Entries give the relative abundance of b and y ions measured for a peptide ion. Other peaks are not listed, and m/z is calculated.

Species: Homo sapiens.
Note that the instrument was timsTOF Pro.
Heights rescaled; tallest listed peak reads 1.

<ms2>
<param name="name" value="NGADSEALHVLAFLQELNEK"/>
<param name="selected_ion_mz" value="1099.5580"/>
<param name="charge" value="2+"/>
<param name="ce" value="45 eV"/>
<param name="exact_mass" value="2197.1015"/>
<peak_mz>358.136 390.198 503.282 632.325 758.332 760.384 873.468 895.390 994.459 1020.536 1091.573 1107.543 1178.580 1204.657 1303.726</peak_mz>
<intensity>1.000 0.635 0.703 0.270 0.648 0.541 0.757 0.473 0.338 0.297 0.432 0.149 0.135 0.324 0.487</intensity>
<ann>"b4" "y3" "y4" "y5" "b8" "y6" "y7" "b9" "b10" "y8" "y9" "b11" "b12" "y10" "y11"</ann>
</ms2>

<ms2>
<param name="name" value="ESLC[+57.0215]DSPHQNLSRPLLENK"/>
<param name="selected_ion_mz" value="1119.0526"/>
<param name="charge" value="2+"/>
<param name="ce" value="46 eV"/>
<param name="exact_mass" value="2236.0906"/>
<peak_mz>261.156 605.224 692.256 713.419 926.367 1054.426 1311.738 1524.686</peak_mz>
<intensity>0.468 0.709 0.645 1.000 0.516 0.791 0.371 0.726</intensity>
<ann>"y2" "b5" "b6" "y6" "b8" "b9" "y11" "b13"</ann>
</ms2>

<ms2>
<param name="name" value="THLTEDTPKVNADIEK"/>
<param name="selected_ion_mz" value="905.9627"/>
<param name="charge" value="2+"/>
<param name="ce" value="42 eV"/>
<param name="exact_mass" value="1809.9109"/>
<peak_mz>239.114 276.155 352.198 453.246 689.346 697.315 788.415 798.363 1013.563 1023.511 1114.610 1229.637</peak_mz>
<intensity>0.519 0.907 0.889 0.426 0.629 0.796 1.000 0.907 0.185 0.481 0.426 0.444</intensity>
<ann>"b2" "y2" "b3" "b4" "y6" "b6" "y7" "b7" "y9" "b9" "y10" "y11"</ann>
</ms2>

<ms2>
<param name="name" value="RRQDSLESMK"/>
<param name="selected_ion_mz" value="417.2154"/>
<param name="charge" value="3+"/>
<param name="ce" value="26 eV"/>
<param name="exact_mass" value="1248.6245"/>
<peak_mz>278.153 278.651 313.210 322.167 365.185 378.709 441.268 443.230 469.218 486.746 494.228 547.269 552.267 556.295 643.327 694.344 756.411 809.371 885.454 972.486</peak_mz>
<intensity>0.150 0.568 0.045 0.304 0.233 0.380 0.090 1.000 0.282 0.748 0.154 0.165 0.402 0.226 0.094 0.079 0.237 0.117 0.207 0.124</intensity>
<ann>"y2" "b4^2+" "b2" "b5^2+" "y3" "b6^2+" "b3" "b7^2+" "y8^2+" "b8^2+" "y4" "y9^2+" "b9^2+" "b4" "b5" "y6" "b6" "y7" "b7" "b8"</ann>
</ms2>

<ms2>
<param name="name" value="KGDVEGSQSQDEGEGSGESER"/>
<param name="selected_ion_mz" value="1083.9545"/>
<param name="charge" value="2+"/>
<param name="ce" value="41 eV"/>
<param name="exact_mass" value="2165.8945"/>
<peak_mz>391.194 664.290 1036.418 1131.491 1366.535 1446.598</peak_mz>
<intensity>1.000 0.535 0.655 0.621 0.466 0.448</intensity>
<ann>"y3" "y6" "y10" "b11" "y13" "b14"</ann>
</ms2>

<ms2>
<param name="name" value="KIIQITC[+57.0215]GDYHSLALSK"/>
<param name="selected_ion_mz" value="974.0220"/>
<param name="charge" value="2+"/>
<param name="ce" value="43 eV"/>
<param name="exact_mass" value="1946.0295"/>
<peak_mz>242.186 347.229 418.266 483.329 531.350 596.413 618.382 697.461 755.441 857.491 918.504 1090.553 1329.662 1351.631</peak_mz>
<intensity>0.731 1.000 0.215 0.527 0.505 0.151 0.634 0.441 0.591 0.215 0.452 0.237 0.108 0.237</intensity>
<ann>"b2" "y3" "y4" "b4" "y5" "b5" "y6" "b6" "y7" "b7" "y8" "y10" "b11" "y12"</ann>
</ms2>

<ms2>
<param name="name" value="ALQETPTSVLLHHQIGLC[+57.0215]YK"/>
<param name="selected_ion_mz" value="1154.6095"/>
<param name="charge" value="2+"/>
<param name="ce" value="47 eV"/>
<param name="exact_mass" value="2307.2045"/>
<peak_mz>442.230 470.207 543.277 640.312 640.330 753.396 828.410 881.455 927.478 1018.514 1155.573</peak_mz>
<intensity>0.092 0.342 0.258 0.175 0.200 0.283 0.083 0.350 0.458 0.092 1.000</intensity>
<ann>"b4" "y3" "b5" "y5" "b6" "y6" "b8" "y7" "b9" "y8" "y9"</ann>
</ms2>

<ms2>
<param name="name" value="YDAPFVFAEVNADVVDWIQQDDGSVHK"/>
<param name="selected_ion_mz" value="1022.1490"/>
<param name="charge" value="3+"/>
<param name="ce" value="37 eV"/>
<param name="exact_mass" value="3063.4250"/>
<peak_mz>279.098 350.135 470.272 594.256 642.321 656.818 693.324 714.331 757.348 763.865 813.400 840.393 906.432 963.453 1012.987 1013.465 1077.509 1113.027 1186.561 1236.095 1358.156</peak_mz>
<intensity>0.775 0.418 0.255 0.714 0.490 0.306 0.439 0.265 0.602 0.684 0.837 1.000 0.612 0.133 0.377 0.102 0.561 0.500 0.255 0.255 0.449</intensity>
<ann>"b2" "b3" "y4" "b5" "y6" "y11^2+" "b6" "y12^2+" "y7" "y13^2+" "y14^2+" "b7" "y16^2+" "y17^2+" "y18^2+" "y9" "y19^2+" "y20^2+" "y21^2+" "y22^2+" "y24^2+"</ann>
</ms2>

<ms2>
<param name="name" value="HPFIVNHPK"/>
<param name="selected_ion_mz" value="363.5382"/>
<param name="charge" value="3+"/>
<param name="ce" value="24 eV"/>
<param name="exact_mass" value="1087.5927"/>
<peak_mz>235.119 244.166 354.214 381.224 382.187 495.267 495.271 594.336 594.340 707.420 708.383 854.488 942.494</peak_mz>
<intensity>0.826 0.140 0.523 0.407 0.535 0.326 1.000 0.395 0.616 0.768 0.140 0.337 0.674</intensity>
<ann>"b2" "y2" "y6^2+" "y3" "b3" "y4" "b4" "y5" "b5" "y6" "b6" "y7" "b8"</ann>
</ms2>

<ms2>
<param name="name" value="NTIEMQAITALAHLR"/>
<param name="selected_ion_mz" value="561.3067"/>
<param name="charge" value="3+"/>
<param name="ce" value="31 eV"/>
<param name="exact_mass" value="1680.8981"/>
<peak_mz>216.098 288.203 329.182 425.262 447.780 458.225 496.299 547.327 589.265 609.383 612.848 680.420 697.858 717.324 781.468 784.435 894.552 965.589 1093.648 1224.688</peak_mz>
<intensity>0.435 0.161 0.348 0.149 0.503 0.062 0.323 0.615 0.143 0.584 0.143 1.000 0.298 0.261 0.739 0.081 0.348 0.130 0.205 0.075</intensity>
<ann>"b2" "y2" "b3" "y3" "y8^2+" "b4" "y4" "y10^2+" "b5" "y5" "y11^2+" "y6" "b13^2+" "b6" "y7" "y14^2+" "y8" "y9" "y10" "y11"</ann>
</ms2>

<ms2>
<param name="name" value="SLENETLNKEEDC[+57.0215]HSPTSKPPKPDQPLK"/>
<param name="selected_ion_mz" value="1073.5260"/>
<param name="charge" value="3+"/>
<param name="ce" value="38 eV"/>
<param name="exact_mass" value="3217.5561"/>
<peak_mz>357.250 485.308 674.299 787.383 850.365 893.881 1019.588 1095.528 1100.495</peak_mz>
<intensity>0.487 0.689 0.135 0.270 1.000 0.297 0.149 0.338 0.878</intensity>
<ann>"y3" "y4" "b6" "b7" "b14^2+" "b15^2+" "y9" "y19^2+" "b19^2+"</ann>
</ms2>